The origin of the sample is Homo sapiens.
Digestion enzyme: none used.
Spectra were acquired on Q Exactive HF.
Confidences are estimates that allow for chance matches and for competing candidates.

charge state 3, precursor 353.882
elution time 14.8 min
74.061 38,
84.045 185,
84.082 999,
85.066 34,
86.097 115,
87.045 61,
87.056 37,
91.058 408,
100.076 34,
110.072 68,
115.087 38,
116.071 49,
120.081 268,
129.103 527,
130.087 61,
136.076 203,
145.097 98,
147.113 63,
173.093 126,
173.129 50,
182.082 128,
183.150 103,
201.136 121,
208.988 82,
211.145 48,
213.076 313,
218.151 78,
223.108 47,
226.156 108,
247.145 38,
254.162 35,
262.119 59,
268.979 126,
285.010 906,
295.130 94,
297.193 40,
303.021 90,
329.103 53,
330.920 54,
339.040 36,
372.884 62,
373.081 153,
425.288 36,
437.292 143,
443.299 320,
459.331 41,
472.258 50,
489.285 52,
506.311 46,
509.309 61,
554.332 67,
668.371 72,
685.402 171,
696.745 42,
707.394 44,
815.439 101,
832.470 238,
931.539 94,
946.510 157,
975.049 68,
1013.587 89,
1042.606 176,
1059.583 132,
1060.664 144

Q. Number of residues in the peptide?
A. A total of 9 residues.

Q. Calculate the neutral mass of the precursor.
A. It is 1058.624 Da, since (m/z − 1.00728) × 3 gives that value.

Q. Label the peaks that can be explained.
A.
74.061 y1^2
84.045 immonium Q-NH3
84.082 immonium K-NH3
87.056 immonium N
120.081 immonium F
129.103 y1-H2O
130.087 y1-NH3
147.113 y1
211.145 b2-NH3
218.151 y2
297.193 internal PKA
425.288 y4-H2O
443.299 y4
472.258 b4-NH3
489.285 b4
554.332 y5-NH3
668.371 y6-NH3
685.402 y6
815.439 y7-NH3
832.470 y7
931.539 y8

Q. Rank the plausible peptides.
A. KVFNQPKAK - 0.99

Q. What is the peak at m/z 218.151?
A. m/z 218.151 represents y2, namely the last 2 residues (AK), charge 1+.

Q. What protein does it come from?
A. Cytoskeleton-associated protein 5 (CKAP5, Q14008), residues 96 to 104.